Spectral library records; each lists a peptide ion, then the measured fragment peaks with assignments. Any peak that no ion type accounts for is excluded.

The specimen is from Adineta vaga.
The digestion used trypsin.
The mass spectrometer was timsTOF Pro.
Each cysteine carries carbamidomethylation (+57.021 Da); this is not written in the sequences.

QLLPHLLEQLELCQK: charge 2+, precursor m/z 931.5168
- mass=235.12, height=9 internal PH
- mass=355.24, height=11 b3
- mass=417.19, height=4 y3-H2O
- mass=435.20, height=19 y3
- mass=461.29, height=4 internal LLPH
- mass=548.28, height=5 y4
- mass=561.35, height=3 a5
- mass=572.32, height=7 b5-NH3
- mass=589.34, height=6 b5
- mass=657.88, height=3 b11++
- mass=677.33, height=7 y5
- mass=684.41, height=4 b6-H2O
- mass=685.41, height=6 b6-NH3
- mass=702.44, height=9 b6
- mass=705.88, height=6 y11++
- mass=718.39, height=4 internal PHLLEQ
- mass=754.40, height=34 y12++
- mass=754.90, height=51 y12++ 13C
- mass=798.47, height=4 b7-NH3
- mass=810.94, height=14 y13++
- mass=867.49, height=4 y14++
- mass=922.51, height=31 p-H2O++
- mass=923.00, height=100 p-NH3++
- mass=1047.52, height=3 y8
- mass=1160.59, height=4 y9
- mass=1314.73, height=3 b11
- mass=1410.81, height=3 b12-NH3
- mass=1507.78, height=4 y12
Chance of being right: 99%

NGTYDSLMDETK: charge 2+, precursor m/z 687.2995
- mass=248.16, height=6 y2
- mass=255.11, height=19 b3-H2O
- mass=273.12, height=8 b3
- mass=359.19, height=9 y3-H2O
- mass=377.20, height=18 y3
- mass=418.17, height=7 b4-H2O
- mass=492.23, height=35 y4
- mass=533.19, height=6 b5-H2O
- mass=534.18, height=12 b5-NH3
- mass=592.76, height=15 y10-H2O++
- mass=601.77, height=6 y10++
- mass=605.25, height=5 y5-H2O
- mass=621.27, height=14 y11-H2O++
- mass=623.27, height=63 y5
- mass=638.24, height=5 b6
- mass=678.30, height=42 p-H2O++
- mass=736.35, height=41 y6
- mass=805.38, height=14 y7-H2O
- mass=823.39, height=86 y7
- mass=920.41, height=7 y8-H2O
- mass=938.42, height=100 y8
- mass=1083.46, height=5 y9-H2O
- mass=1101.48, height=76 y9
- mass=1202.52, height=7 y10
Chance of being right: 99%